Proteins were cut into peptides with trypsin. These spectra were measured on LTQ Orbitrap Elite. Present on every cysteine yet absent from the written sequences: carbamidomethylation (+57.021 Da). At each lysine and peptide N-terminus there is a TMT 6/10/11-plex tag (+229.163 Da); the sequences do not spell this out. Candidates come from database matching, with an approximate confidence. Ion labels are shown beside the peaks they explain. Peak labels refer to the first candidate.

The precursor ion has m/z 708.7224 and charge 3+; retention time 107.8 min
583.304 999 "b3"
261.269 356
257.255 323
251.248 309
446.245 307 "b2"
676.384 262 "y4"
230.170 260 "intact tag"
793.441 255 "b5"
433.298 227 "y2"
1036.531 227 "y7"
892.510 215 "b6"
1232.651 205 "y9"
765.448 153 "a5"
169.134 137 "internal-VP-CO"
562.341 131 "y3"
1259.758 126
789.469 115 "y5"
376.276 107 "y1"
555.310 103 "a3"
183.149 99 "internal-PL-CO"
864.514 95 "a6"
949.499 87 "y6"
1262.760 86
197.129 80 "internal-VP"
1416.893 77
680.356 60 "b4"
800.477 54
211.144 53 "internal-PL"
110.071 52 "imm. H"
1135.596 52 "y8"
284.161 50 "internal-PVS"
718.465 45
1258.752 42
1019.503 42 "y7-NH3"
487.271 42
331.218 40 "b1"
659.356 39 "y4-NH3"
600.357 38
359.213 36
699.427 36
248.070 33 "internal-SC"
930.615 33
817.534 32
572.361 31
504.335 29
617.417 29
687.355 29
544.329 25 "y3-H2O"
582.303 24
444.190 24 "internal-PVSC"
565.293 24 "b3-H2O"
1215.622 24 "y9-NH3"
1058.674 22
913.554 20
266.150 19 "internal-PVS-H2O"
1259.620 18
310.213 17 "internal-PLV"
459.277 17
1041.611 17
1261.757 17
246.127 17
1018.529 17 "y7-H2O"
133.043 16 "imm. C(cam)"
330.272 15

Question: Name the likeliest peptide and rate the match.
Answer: TDHPLVPVSCLNEGK - very strong, 99%

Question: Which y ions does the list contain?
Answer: y1, y2, y3, y4, y5, y6, y7, y8 and y9.